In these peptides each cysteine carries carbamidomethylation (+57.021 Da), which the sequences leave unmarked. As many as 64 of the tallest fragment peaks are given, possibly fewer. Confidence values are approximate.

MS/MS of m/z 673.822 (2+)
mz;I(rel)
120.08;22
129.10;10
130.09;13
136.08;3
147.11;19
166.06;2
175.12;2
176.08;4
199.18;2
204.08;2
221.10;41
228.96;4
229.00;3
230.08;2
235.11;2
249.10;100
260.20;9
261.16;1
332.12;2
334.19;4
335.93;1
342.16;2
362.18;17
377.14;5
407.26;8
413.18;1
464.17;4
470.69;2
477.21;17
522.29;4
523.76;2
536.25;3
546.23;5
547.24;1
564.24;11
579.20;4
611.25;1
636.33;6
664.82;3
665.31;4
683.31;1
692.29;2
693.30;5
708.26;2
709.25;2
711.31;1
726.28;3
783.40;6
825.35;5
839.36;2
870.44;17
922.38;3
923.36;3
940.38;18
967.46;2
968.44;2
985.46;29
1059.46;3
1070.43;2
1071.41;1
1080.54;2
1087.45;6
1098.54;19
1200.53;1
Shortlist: {"[Gln->pyro-Glu]-QHLDSFNDFIK": 0.99}
PTMs: cyclisation to pyroglutamate on the N-terminus; Intensity explained: 90%; Backbone bonds with an ion: 9 of 10; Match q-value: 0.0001; Measured neutral mass: 1345.629 Da; Residues the ladder does not order: Q1-H2
Fragment annotation:
249.10  b2
221.10  a2
985.46  y8
120.08  F immonium
147.11  y1
1098.54  y9
940.38  b8
477.21  b4
870.44  y7
362.18  b3
130.09  y1-NH3
564.24  b5
129.10  y1-H2O
260.20  y2
407.26  y3
636.33  y5
783.40  y6
1087.45  b9
377.14  internal FND
546.23  b5-H2O
693.30  b6-H2O
825.35  b7
464.17  internal DSFN
665.31  parent-NH3^2
334.19  a3
522.29  y4
664.82  parent-H2O^2
1059.46  a9
536.25  a5
922.38  b8-H2O
967.46  y8-H2O
235.11  internal SF
230.08  internal ND
1080.54  y9-H2O
968.44  y8-NH3
470.69  b8^2
683.31  a6
711.31  b6
261.16  internal FI
1200.53  b10
413.18  b7^2

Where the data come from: The sample: organism: Metallosphaera javensis; material: whole cells; treatment: none (host monoculture). Digest: trypsin. Recorded with HCD fragmentation (instrument: Orbitrap Exploris 480).